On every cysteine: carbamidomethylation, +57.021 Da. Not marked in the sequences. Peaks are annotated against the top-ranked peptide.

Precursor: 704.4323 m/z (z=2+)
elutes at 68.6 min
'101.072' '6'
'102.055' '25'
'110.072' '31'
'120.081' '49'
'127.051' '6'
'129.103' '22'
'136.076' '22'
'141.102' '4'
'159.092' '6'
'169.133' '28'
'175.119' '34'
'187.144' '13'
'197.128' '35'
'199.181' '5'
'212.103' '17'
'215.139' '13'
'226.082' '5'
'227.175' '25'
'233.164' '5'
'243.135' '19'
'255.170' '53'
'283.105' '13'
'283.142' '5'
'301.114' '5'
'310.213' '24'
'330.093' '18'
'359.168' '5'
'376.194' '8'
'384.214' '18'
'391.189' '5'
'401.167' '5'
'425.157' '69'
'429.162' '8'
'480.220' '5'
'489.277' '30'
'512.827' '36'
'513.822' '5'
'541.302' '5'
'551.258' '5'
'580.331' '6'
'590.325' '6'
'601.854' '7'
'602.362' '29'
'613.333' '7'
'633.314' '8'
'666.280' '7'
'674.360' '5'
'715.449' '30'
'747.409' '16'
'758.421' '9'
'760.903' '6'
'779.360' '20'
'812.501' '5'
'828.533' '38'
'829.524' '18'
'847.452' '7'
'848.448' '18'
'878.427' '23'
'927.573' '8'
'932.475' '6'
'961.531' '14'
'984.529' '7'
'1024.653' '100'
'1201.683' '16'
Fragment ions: 175.119: y1 +R, 489.277: y4 +GKE, 602.362: y5 +L, 715.449: y6 +L, 828.533: y7 +L, 1024.653: y9 +PV, 512.827: y9++, 255.170: b2 +[+27.9949]-LL, 384.214: b3 +E, 580.331: b5 +PV, 227.175: a2, 310.213: int PVL, 102.055: imm. E
Putative peptide: [+27.9949]-LLEPVLLLGKER, likely

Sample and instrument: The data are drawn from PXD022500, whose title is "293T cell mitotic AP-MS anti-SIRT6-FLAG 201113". Source organism: Homo sapiens. Conditions of this sample: strain: HEK293T; material: cells; treatment: paclitaxel (mitotic arrest); time: mitosis; medium: DMEM with 10% fetal bovine serum; extract: anti-FLAG immunoprecipitation, in-gel digest. The peptides result from digestion with trypsin. Instrument: Q Exactive HF (fragmentation by HCD).